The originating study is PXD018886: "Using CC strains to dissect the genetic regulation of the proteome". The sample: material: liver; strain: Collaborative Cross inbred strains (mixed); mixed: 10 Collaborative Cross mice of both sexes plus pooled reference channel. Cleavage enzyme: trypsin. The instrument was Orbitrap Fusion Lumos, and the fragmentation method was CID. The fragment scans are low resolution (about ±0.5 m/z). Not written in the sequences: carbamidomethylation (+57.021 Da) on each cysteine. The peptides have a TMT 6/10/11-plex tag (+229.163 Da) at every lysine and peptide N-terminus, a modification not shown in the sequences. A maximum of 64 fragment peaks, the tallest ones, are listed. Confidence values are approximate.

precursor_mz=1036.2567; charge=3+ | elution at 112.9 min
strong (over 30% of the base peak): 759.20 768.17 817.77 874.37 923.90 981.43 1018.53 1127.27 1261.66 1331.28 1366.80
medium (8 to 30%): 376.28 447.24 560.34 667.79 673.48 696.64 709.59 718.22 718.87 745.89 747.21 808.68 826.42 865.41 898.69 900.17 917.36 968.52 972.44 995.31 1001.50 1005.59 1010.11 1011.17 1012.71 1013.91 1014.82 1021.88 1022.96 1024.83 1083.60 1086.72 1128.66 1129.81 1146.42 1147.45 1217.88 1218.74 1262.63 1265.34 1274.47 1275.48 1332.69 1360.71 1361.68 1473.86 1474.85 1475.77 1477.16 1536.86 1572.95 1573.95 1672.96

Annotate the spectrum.
376.28 = y1, 447.24 = y2, 560.34 = y3, 667.79 = b13^2, 673.48 = y4, 709.59 = b14-H2O^2 or b6-H2O, 718.87 = b14^2, 768.17 = b15^2, 817.77 = b16^2, 826.42 = b7, 874.37 = b17^2, 917.36 = y6 or y25^3, 923.90 = b18^2, 968.52 = b9, 981.43 = b19^2, 1001.50 = y7-NH3, 1018.53 = y7, 1086.72 = b21-H2O^2, 1128.66 = y8-H2O, 1146.42 = y8, 1217.88 = b23^2, 1261.66 = y9, 1262.63 = y9 isotope, 1265.34 = b24-H2O^2, 1274.47 = b24^2, 1360.71 = y10, 1361.68 = y10 isotope, 1473.86 = y11, 1572.95 = y12

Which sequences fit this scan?
- GAGIAQVAAATGHTVVLVDQTEDILAK: very strong

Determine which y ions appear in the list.
y1, y2, y3, y4, y7, y8, y9, y10, y11 and y12.